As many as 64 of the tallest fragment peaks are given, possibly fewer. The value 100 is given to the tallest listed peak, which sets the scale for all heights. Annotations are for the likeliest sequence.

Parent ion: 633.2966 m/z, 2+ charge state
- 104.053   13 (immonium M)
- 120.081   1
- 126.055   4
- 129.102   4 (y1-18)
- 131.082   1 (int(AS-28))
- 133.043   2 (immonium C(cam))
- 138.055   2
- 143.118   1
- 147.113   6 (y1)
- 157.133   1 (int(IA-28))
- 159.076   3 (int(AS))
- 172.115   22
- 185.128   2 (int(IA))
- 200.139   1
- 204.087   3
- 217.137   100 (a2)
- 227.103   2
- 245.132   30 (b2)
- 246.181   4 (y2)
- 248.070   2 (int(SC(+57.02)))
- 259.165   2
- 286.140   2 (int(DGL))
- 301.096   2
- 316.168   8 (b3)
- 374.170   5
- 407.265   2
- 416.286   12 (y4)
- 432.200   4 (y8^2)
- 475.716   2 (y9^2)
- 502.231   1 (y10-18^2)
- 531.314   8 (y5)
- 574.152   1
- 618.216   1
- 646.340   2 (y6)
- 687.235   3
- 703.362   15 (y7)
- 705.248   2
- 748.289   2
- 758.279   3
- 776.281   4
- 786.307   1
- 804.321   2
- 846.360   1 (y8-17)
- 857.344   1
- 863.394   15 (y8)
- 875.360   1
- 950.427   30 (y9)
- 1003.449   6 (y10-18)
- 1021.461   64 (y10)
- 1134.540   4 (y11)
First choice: MIASC(+57.02)GDDGLVK
Conf.: 0.99
Elemental formula: C51H88N14O19S2
Theoretical neutral mass: 1264.5792 Da
Precursor mass error: -0.4 ppm
Explained intensity: 83%
Cleavages seen: 10 of 11
Residues the ladder does not order: G9-L10

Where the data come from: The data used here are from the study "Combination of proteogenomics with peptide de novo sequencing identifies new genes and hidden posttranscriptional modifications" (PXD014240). Organism of origin: Sordaria macrospora. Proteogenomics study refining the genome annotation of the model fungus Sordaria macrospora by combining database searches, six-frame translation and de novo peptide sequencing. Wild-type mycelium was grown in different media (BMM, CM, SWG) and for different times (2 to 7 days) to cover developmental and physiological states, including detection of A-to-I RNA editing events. Recorded for this sample: strain: R19027 (wild type); genotype: wild type; genome: PRJNA391581; material: mycelium; time: 7 days; medium: BMM liquid medium; method: trypsin digestion, pH 8. The digestion used trypsin.